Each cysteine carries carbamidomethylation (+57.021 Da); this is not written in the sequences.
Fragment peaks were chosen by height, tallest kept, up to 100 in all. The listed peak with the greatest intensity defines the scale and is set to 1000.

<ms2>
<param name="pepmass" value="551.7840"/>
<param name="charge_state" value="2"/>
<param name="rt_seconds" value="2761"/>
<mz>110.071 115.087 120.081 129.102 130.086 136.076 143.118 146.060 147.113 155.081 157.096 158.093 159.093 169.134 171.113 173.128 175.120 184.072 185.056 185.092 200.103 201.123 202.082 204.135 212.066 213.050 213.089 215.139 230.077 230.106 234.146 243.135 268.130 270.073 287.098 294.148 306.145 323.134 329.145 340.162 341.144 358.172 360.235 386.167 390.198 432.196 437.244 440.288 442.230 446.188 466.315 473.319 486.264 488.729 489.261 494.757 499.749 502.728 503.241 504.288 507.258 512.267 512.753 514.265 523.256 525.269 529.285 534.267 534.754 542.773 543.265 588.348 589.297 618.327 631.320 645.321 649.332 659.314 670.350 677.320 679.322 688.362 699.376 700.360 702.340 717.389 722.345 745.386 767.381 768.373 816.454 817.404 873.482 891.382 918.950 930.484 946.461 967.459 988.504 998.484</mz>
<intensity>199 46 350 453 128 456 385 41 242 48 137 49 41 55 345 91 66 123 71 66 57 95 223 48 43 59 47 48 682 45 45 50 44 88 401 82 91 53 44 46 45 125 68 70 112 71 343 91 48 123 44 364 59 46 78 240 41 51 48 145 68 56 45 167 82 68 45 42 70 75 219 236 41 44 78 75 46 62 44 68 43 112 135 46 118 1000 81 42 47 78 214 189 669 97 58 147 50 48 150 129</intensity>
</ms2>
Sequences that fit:
#1 NDGVEDLRGK - probable
Modified residues: none
Molecular formula: C44H75N15O18
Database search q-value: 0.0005
Peptide ends: one end was not made by the enzyme
Order taken from the database: none
Identified fragments: {"129.102": "y1-18", "130.086": "y1-17", "147.113": "y1", "157.096": "internal GV", "202.082": "a2", "204.135": "y2", "212.066": "b2-18", "213.050": "b2-17", "230.077": "b2", "270.073": "b3-17", "287.098": "b3", "358.172": "a4", "360.235": "y3", "386.167": "b4", "437.244": "y8^2+", "473.319": "y4", "494.757": "y9^2+", "514.265": "internal EDLR", "542.773": "prec-18^2+", "543.265": "prec-17^2+", "588.348": "y5", "699.376": "y6-18", "700.360": "y6-17", "717.389": "y6", "816.454": "y7", "873.482": "y8", "988.504": "y9"}

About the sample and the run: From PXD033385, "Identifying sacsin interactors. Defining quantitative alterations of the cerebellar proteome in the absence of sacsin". Organisms in this study: Homo sapiens and Mus musculus. Recorded for this sample: strain: C57BL/6; material: cerebellum; genotype: wild type; extract: whole tissue lysate (8 M urea); method: Orbitrap Exploris 480. The digesting enzyme was trypsin. Fragmented by HCD.